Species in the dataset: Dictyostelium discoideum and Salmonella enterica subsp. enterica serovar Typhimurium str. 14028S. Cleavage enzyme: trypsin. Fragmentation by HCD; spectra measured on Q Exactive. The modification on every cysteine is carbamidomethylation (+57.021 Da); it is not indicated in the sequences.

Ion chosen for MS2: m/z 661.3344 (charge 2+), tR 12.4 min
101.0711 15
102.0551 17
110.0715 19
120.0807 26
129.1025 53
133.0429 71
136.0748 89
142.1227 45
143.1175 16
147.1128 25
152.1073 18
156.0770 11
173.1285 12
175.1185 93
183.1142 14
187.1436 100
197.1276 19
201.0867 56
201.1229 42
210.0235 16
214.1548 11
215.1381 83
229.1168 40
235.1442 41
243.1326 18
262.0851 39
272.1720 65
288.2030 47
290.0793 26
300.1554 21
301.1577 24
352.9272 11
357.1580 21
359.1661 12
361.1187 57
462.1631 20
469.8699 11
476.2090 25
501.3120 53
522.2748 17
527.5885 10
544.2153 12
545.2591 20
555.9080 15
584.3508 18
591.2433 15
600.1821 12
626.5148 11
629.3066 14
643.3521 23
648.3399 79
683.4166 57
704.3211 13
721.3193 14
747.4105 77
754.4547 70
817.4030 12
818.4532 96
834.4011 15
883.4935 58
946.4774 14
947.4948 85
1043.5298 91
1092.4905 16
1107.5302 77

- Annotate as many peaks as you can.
  m/z 175.1185: y1
m/z 288.2030: y2
m/z 501.3120: y4
m/z 747.4105: y6
m/z 818.4532: y7
m/z 947.4948: y8
m/z 1107.5302: y9
m/z 215.1381: b2
m/z 584.3508: y5-CH4SO
m/z 683.4166: y6-CH4SO
m/z 754.4547: y7-CH4SO
m/z 883.4935: y8-CH4SO
m/z 1043.5298: y9-CH4SO
m/z 545.2591: y9-H2O²⁺
m/z 197.1276: b2-H2O
m/z 357.1580: b3-H2O
m/z 187.1436: a2
m/z 300.1554: internal EAV
m/z 361.1187: internal CEA
m/z 462.1631: internal TCEA
m/z 102.0551: immonium E
m/z 133.0429: immonium C(cam)

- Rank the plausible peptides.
  LTCEAVM[Oxidation]NVLR 99%

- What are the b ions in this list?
  b2.

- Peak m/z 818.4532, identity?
  What appears at m/z 818.4532 is y7, namely the last 7 residues (AVMNVLR), charge 1+.